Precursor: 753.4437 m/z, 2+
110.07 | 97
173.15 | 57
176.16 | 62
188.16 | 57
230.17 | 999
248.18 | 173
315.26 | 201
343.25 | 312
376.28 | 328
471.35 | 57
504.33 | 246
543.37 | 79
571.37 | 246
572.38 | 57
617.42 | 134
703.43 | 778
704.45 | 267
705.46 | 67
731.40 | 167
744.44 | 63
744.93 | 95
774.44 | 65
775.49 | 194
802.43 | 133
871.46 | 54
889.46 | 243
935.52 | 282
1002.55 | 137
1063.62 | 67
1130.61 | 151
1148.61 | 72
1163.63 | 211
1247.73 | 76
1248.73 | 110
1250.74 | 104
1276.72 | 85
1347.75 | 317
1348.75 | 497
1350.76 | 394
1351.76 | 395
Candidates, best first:
1. [TMT6plex]-LK[Succinyl]C[Carbamidomethyl]ASLQK[TMT6plex] [0.90]
Modified residues: a TMT 6/10/11-plex tag on the N-terminus, succinylation on K2, carbamidomethylation on C3 and a TMT 6/10/11-plex tag on K8; Theoretical neutral mass: 1504.8689 Da; Explained intensity: 57%; Bond coverage: 7 of 7; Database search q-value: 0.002; Species: Homo sapiens; Residues the ladder does not order: none
Peak annotations: [(230.17, "tag ion"), (376.28, "y1"), (343.25, "b1"), (935.52, "y6"), (704.45, "y4"), (571.37, "b2"), (504.33, "y2"), (889.46, "b5"), (1163.63, "y7"), (315.26, "a1"), (775.49, "y5"), (731.40, "b3"), (1130.61, "b7"), (1002.55, "b6"), (617.42, "y3"), (802.43, "b4"), (744.93, "parent-NH3++"), (543.37, "a2"), (774.44, "a4"), (744.44, "parent-H2O++"), (871.46, "b5-H2O")]

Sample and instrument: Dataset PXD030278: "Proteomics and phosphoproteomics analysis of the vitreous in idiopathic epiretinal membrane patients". Derived from Homo sapiens. Sample conditions: material: vitreous humor. Protein cleavage by trypsin. The instrument in this experiment was Orbitrap Exploris 480; ions were fragmented by HCD.